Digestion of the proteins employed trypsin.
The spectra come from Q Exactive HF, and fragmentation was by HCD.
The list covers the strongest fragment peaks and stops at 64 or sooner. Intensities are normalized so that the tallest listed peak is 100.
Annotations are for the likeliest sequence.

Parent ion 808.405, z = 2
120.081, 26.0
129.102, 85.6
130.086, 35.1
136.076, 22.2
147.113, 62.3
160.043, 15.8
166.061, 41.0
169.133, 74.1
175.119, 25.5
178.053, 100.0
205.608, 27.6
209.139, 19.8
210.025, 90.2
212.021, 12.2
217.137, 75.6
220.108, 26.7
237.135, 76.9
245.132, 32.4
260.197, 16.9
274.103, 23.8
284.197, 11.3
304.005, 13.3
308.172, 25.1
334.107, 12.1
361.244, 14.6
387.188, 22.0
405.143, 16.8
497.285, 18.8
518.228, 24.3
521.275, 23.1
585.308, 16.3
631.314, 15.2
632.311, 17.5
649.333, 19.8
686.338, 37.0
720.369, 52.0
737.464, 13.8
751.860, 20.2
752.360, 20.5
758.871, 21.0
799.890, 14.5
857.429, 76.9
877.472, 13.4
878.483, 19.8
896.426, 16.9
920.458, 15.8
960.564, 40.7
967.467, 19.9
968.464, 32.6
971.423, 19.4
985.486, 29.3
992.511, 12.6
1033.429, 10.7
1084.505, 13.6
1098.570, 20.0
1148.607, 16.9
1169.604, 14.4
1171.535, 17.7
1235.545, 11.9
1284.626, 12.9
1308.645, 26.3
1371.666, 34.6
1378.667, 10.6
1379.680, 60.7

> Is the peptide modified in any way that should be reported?
Yes (carbamidomethylation on C11).

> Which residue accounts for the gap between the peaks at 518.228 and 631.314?
The gap equals 113.086 and corresponds to leucine or isoleucine (L/I), which has a residue mass of 113.084.

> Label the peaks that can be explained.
{"147.113": "y1 +K", "260.197": "y2 +L", "361.244": "y3 +T", "521.275": "y4 +C(+57.02)", "649.333": "y5 +Q", "720.369": "y6 +A", "857.429": "y7 +H", "985.486": "y8 +Q", "1098.570": "y9 +L", "1169.604": "y10 +A", "585.308": "y10^2+", "1284.626": "y11 +D", "1371.666": "y12 +S", "686.338": "y12^2+", "751.860": "y13^2+ +M", "245.132": "b2 +LM", "518.228": "b5 +SDA", "631.314": "b6 +L", "896.426": "b8 +QH", "967.467": "b9 +A", "129.102": "y1-H2O", "130.086": "y1-NH3", "632.311": "y5-NH3", "968.464": "y8-NH3", "217.137": "a2", "799.890": "precursor-NH3^2+", "274.103": "int. SDA", "334.107": "int. MSD", "387.188": "int. SDAL", "405.143": "int. MSDA", "752.360": "y13^2+ 13C"}

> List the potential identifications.
LMSDALQHAQC(+57.02)TLK
Estimated confidence: confident

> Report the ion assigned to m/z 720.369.
m/z 720.369 = y6; the last 6 residues (AQCTLK), charge 1+.